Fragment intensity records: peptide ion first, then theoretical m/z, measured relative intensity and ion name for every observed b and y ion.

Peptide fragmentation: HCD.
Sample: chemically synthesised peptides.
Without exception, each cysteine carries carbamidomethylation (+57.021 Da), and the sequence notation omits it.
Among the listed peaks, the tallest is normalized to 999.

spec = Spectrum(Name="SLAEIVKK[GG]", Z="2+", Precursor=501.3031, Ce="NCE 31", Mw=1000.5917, mz=[201.123, 261.156, 272.160, 389.251, 401.203, 401.245, 488.319, 514.287, 601.403, 730.446, 801.483], h=[769, 160, 220, 480, 130, 10, 480, 30, 410, 410, 999], ion=["b2", "y1", "b3", "y2", "b4", "y6++", "y3", "b5", "y4", "y5", "y6"])

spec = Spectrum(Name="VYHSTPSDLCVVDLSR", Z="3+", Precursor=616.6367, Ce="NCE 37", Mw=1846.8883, mz=[175.119, 262.151, 343.169, 375.235, 400.198, 444.198, 487.230, 490.262, 500.740, 588.278, 589.330, 688.399, 772.362, 848.429, 887.389, 961.514, 1000.473, 1076.541, 1160.504, 1260.625], h=[220, 100, 20, 699, 320, 90, 110, 539, 30, 220, 999, 669, 20, 440, 460, 30, 160, 20, 80, 10], ion=["y1", "y2", "b6++", "y3", "b3", "b8++", "b4", "y4", "b9++", "b5", "y5", "y6", "b7", "y7", "b8", "y8", "b9", "y9", "b10", "y11"])

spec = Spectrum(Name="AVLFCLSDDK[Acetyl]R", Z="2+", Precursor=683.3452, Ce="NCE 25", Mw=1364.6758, mz=[171.113, 175.119, 284.197, 345.224, 431.265, 460.251, 468.216, 541.750, 575.278, 591.296, 598.292, 647.827, 662.310, 704.380, 775.394, 791.412, 906.439, 935.425, 1021.466, 1082.494, 1191.571, 1195.578], h=[360, 40, 579, 150, 140, 80, 200, 440, 170, 120, 589, 40, 739, 120, 589, 40, 10, 999, 20, 799, 10, 300], ion=["b2", "y1", "b3", "y2", "b4", "y3", "y7++", "y8++", "y4", "b5", "y9++", "y10++", "y5", "b6", "y6", "b7", "b8", "y7", "b9", "y8", "b10", "y9"])

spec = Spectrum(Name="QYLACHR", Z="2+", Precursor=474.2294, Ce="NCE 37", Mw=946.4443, mz=[175.119, 272.126, 312.178, 328.668, 405.213, 472.209, 543.246, 656.330, 819.393], h=[999, 60, 200, 50, 50, 360, 799, 899, 50], ion=["y1", "y4++", "y2", "y5++", "b3", "y3", "y4", "y5", "y6"])

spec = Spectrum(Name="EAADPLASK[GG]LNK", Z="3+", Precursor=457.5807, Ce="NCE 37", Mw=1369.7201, mz=[131.081, 147.113, 201.087, 261.156, 272.124, 352.208, 374.240, 387.151, 387.727, 444.269, 484.204, 492.795, 499.251, 597.288, 616.378, 703.410, 774.447, 887.531, 984.584], h=[30, 240, 130, 549, 40, 30, 519, 220, 20, 60, 230, 260, 10, 70, 240, 639, 999, 300, 50], ion=["y2++", "y1", "b2", "y2", "b3", "y5++", "y3", "b4", "y6++", "y7++", "b5", "y8++", "b9++", "b6", "y4", "y5", "y6", "y7", "y8"])

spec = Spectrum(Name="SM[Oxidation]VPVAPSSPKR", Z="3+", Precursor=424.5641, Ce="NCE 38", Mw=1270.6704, mz=[175.119, 200.637, 235.075, 244.153, 303.214, 334.143, 336.195, 371.714, 400.267, 431.196, 469.775, 487.299, 530.264, 574.331, 601.301, 671.383, 742.421, 841.489, 938.542], h=[300, 30, 829, 10, 20, 100, 250, 120, 140, 20, 50, 130, 20, 320, 10, 999, 759, 240, 40], ion=["y1", "y3++", "b2", "y4++", "y2", "b3", "y6++", "y7++", "y3", "b4", "y9++", "y4", "b5", "y5", "b6", "y6", "y7", "y8", "y9"])

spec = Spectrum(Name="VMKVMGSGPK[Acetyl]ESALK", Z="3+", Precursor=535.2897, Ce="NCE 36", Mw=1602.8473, mz=[147.113, 231.116, 260.197, 331.234, 359.211, 407.737, 418.266, 436.248, 444.228, 458.280, 479.764, 547.309, 589.320, 646.341, 687.376, 717.414, 733.374, 752.897, 790.395, 814.467, 871.488, 887.448, 958.520, 1015.542, 1146.582, 1245.651], h=[490, 160, 230, 80, 270, 999, 370, 280, 20, 190, 70, 539, 70, 50, 160, 490, 60, 60, 100, 500, 250, 20, 90, 240, 280, 160], ion=["y1", "b2", "y2", "y3", "b3", "y7++", "y4", "y8++", "b9++", "b4", "y9++", "y5", "b5", "b6", "y13++", "y6", "b7", "y14++", "b8", "y7", "y8", "b9", "y9", "y10", "y11", "y12"])

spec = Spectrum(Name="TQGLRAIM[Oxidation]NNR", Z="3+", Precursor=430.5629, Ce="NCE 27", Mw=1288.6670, mz=[175.119, 230.114, 403.205, 445.735, 502.277, 530.788, 550.240, 594.817], h=[20, 100, 40, 20, 40, 999, 40, 170], ion=["y1", "b2", "y3", "y7++", "y8++", "y9++", "y4", "y10++"])

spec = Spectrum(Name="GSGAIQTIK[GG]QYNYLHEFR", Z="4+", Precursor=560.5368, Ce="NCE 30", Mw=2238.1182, mz=[145.061, 175.119, 202.082, 273.119, 294.648, 322.187, 351.190, 386.203, 432.722, 451.230, 489.743, 504.585, 514.262, 542.279, 571.275, 575.962, 588.289, 615.310, 618.648, 635.304, 656.343, 680.022, 699.029, 701.373, 756.373, 812.915, 863.439, 864.436, 927.468, 978.479, 984.010, 1141.542, 1269.601, 1511.739], h=[549, 110, 70, 220, 200, 310, 70, 50, 100, 310, 110, 300, 30, 200, 410, 140, 849, 60, 180, 350, 270, 80, 130, 310, 999, 320, 679, 549, 210, 190, 50, 160, 110, 20], ion=["b2", "y1", "b3", "b4", "y4++", "y2", "y5++", "b5", "y6++", "y3", "y7++", "y10+++", "b6", "y11+++", "y8++", "y12+++", "y4", "b7", "y13+++", "y9++", "y14+++", "y15+++", "y16+++", "y5", "y10++", "y11++", "y12++", "y6", "y13++", "y7", "y14++", "y8", "y9", "y10"])

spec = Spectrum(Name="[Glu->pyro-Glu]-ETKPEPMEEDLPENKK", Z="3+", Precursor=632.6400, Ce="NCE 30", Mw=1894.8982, mz=[147.113, 213.087, 275.208, 308.177, 332.669, 341.182, 364.719, 389.251, 422.232, 438.235, 462.710, 486.753, 518.293, 551.275, 567.277, 584.745, 615.346, 616.795, 664.330, 665.321, 728.430, 778.369, 795.371, 843.457, 924.413, 972.500, 1053.456, 1101.542, 1168.483, 1232.583, 1329.635], h=[40, 20, 30, 290, 60, 30, 140, 90, 30, 30, 30, 40, 50, 40, 410, 10, 999, 20, 160, 180, 130, 130, 250, 160, 170, 110, 40, 70, 370, 10, 20], ion=["y1", "b2", "y2", "y5++", "b6++", "b3", "y6++", "y3", "y7++", "b4", "b8++", "y8++", "y4", "y9++", "b5", "b10++", "y5", "y10++", "b6", "y11++", "y6", "y13++", "b7", "y7", "b8", "y8", "b9", "y9", "b10", "y10", "y11"])

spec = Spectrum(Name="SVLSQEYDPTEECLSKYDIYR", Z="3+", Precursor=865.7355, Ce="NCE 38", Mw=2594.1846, mz=[175.119, 187.108, 300.192, 338.182, 387.224, 451.266, 472.745, 566.293, 609.303, 644.325, 673.824, 729.357, 738.345, 788.869, 837.396, 857.452, 894.909, 944.484, 976.441, 1057.568, 1217.598, 1346.641, 1475.683, 1576.731, 1673.784, 1788.811], h=[340, 999, 190, 190, 50, 749, 20, 250, 80, 20, 50, 450, 90, 120, 440, 280, 50, 669, 20, 270, 380, 320, 160, 110, 290, 30], ion=["y1", "b2", "b3", "y2", "b4", "y3", "y7++", "y4", "y9++", "b6", "y10++", "y5", "y11++", "y12++", "y13++", "y6", "y14++", "y7", "y15++", "y8", "y9", "y10", "y11", "y12", "y13", "y14"])

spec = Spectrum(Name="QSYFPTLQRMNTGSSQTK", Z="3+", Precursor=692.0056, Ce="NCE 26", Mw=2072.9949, mz=[147.113, 216.098, 379.161, 526.230, 555.272, 607.305, 619.301, 675.843, 726.367, 774.894, 848.428, 929.959, 973.475], h=[20, 50, 60, 20, 20, 20, 50, 50, 70, 999, 200, 190, 70], ion=["y1", "b2", "b3", "b4", "y10++", "y6", "y11++", "y12++", "y13++", "y14++", "y15++", "y16++", "y17++"])